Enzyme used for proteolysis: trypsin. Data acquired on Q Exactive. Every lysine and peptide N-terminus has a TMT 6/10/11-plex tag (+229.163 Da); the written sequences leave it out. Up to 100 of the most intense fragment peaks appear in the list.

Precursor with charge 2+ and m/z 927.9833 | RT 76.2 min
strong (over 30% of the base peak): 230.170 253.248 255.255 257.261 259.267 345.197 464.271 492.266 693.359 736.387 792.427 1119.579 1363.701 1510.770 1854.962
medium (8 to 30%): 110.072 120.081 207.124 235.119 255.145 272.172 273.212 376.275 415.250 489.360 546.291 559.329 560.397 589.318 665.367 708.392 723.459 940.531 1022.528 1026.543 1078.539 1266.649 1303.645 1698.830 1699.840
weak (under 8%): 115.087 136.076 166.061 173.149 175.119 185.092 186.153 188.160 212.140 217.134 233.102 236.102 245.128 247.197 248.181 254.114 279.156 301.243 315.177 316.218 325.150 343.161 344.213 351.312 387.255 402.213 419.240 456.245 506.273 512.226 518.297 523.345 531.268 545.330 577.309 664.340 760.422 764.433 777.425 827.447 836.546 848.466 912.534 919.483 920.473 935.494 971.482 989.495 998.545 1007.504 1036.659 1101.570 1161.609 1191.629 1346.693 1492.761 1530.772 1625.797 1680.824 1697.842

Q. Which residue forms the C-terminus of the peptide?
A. R (arginine).

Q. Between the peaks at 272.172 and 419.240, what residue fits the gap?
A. gap=147.068; residue=phenylalanine (F); residue mass=147.068

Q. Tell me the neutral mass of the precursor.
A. 1853.952 Da = 2 × (m/z − 1.00728).

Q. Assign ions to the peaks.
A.
m/z 175.119: y1
m/z 272.172: y2
m/z 419.240: y3
m/z 506.273: y4
m/z 577.309: y5
m/z 664.340: y6
m/z 777.425: y7
m/z 848.466: y8
m/z 935.494: y9
m/z 1022.528: y10
m/z 1119.579: y11
m/z 1266.649: y12
m/z 1363.701: y13
m/z 1510.770: y14
m/z 345.197: b1
m/z 492.266: b2
m/z 589.318: b3
m/z 736.387: b4
m/z 920.473: b6
m/z 1007.504: b7
m/z 1078.539: b8
m/z 1191.629: b9
m/z 255.145: y2-NH3
m/z 402.213: y3-NH3
m/z 1101.570: y11-H2O
m/z 1492.761: y14-H2O
m/z 989.495: b7-H2O
m/z 464.271: a2
m/z 708.392: a4
m/z 1854.962: parent
m/z 343.161: internal PSSA
m/z 456.245: internal PSSAL
m/z 120.081: immonium F
m/z 230.170: intact tag

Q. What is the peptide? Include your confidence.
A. DFPFPSSALSASFPR - confident, 99%

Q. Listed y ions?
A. y1, y2, y3, y4, y5, y6, y7, y8, y9, y10, y11, y12, y13 and y14.

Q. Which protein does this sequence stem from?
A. Heat shock protein (KIW84_072960, Q8H1A6, Pisum sativum), residues 29 to 43.